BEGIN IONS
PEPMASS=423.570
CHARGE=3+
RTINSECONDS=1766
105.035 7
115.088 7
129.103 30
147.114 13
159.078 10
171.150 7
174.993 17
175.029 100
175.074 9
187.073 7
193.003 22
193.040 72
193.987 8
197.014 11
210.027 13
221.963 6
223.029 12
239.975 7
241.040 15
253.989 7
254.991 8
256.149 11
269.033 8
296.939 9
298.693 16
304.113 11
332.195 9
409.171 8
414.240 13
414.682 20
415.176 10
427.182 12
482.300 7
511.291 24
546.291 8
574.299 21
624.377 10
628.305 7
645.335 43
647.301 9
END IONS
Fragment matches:
147.114	y1 +K
332.195	y3 +NA
574.299	y5 +NQ
645.335	y6 +A
414.240	b4
511.291	b5 +P
256.149	b5++
624.377	b6 +I
129.103	y1-H2O
628.305	y6-NH3
Candidate peptides:
- VKGEPIANQNAK (0.99)
Modifications: none
Explained intensity: 28%
Backbone bonds with an ion: 6 of 11
Precursor neutral mass: 1267.688 Da

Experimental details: For digestion, trypsin was used. Instrument | Q Exactive.